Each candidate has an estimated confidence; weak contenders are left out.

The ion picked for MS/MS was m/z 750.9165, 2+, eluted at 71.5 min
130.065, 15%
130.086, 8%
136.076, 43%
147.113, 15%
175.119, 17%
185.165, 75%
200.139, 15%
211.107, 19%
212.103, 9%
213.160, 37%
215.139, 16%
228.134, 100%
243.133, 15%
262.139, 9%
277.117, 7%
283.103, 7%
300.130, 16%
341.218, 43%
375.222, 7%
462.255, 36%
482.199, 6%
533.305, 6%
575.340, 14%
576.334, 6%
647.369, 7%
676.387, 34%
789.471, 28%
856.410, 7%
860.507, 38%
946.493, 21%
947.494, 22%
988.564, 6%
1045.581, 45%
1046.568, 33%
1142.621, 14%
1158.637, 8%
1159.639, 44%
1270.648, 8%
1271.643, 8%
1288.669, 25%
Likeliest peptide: VLENGQALTLSLDK
Estimated probability: 99%
Runners-up: nothing close
PTMs: none | Theoretical neutral mass: 1499.8195 Da | Mass error: -0.7 ppm | Explained intensity: 53% | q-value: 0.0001 | From protein: Xyloglucan endotransglucosylase/hydrolase (KK1_014748, A0A151SX05) | Position in protein: 38-51 | Organism: Cajanus cajan | Residues whose order the peaks leave open: V1-L2
Peak annotations: 185.165 is a2, 1045.581 is y10, 1159.639 is y11, 860.507 is y8, 213.160 is b2, 462.255 is y4, 676.387 is y6, 789.471 is y7, 1288.669 is y12, 300.130 is internal NGQ, 215.139 is internal LT, 243.133 is internal LE, 147.113 is y1, 575.340 is y5, 262.139 is y2, 130.086 is y1-NH3, 1271.643 is y12-NH3, 375.222 is y3, 988.564 is y9

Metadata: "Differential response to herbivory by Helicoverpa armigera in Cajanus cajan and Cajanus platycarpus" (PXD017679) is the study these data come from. Organism: Cajanus cajan. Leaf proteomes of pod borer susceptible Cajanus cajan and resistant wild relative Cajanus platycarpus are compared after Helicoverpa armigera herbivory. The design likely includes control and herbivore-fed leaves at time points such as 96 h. Experimental condition: material: leaf. Protease used: trypsin. The mass spectrometer used for acquisition was Q Exactive HF.